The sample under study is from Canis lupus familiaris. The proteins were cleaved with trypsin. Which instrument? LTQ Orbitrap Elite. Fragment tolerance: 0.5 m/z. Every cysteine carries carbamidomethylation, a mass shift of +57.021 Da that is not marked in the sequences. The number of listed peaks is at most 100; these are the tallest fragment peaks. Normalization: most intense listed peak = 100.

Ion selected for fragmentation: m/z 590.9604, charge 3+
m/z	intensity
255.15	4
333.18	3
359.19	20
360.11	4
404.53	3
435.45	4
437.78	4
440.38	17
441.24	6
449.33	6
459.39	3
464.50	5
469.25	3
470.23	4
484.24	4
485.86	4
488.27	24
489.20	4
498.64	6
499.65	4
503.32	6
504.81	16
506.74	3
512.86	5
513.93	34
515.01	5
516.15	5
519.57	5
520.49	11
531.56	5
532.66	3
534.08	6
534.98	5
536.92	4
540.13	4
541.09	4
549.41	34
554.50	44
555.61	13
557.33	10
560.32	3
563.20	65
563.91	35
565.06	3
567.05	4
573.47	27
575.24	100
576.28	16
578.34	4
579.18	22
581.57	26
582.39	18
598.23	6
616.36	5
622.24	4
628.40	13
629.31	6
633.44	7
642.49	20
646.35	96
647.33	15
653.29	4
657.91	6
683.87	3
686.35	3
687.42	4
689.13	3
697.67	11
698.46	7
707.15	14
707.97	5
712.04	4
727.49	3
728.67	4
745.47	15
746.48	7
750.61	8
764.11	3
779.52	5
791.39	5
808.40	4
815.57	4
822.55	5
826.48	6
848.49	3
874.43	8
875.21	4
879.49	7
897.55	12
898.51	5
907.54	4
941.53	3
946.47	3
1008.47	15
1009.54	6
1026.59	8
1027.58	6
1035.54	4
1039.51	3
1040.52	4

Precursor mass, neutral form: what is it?
By the relation M = (m/z − 1.00728) × 3, M is 1769.859 Da.

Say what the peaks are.
359.19 y(3) | 360.11 y(3) 13C | 440.38 b(8)-H2O++ | 488.27 y(4) | 489.20 y(4) 13C | 504.81 b(9)-H2O++ | 513.93 b(9)++ | 554.50 b(10)-H2O++ | 557.33 y(5)-H2O | 563.20 b(10)++ | 575.24 y(5) | 576.28 y(5) 13C | 616.36 b(5) | 628.40 y(6)-H2O | 642.49 b(12)++ | 646.35 y(6) | 647.33 y(6) 13C | 707.15 b(13)++ | 745.47 y(7) | 746.48 y(7) 13C | 750.61 b(14)++ | 826.48 b(7) | 874.43 y(8) | 897.55 b(8) | 898.51 b(8) 13C | 1008.47 b(9)-H2O | 1009.54 b(9)-H2O 13C | 1026.59 b(9) | 1027.58 b(9) 13C

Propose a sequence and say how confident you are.
ENSREPLAEVASESPR (prob. 99%)

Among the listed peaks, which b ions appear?
b5, b7, b8, b9, b10, b12, b13 and b14.